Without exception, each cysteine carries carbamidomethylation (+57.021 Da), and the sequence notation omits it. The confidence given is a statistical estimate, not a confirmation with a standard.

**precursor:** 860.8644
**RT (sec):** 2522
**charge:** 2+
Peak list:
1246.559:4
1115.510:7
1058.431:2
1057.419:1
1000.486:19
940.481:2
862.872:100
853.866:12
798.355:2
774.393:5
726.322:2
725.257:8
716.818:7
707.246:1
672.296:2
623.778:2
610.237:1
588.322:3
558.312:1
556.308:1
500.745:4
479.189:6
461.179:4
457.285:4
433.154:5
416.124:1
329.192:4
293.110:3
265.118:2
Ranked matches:
- AAYLNMSEDPSHPSMA: 60%
Precursor neutral mass: 1719.714 Da
Peak identities: 726.322 (y7), 1058.431 (y10 isotope), 1057.419 (y10)

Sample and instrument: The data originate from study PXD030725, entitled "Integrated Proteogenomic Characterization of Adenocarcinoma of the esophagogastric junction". This sample is of Homo sapiens origin. Tissue ground under liquid nitrogen, lysed, TCA precipitated, trypsin digested; phosphopeptides enriched by IMAC; nanoElute reversed-phase gradient, timsTOF Pro in PASEF mode. Sample conditions: material: esophagogastric junction tissue. The digest was prepared with trypsin.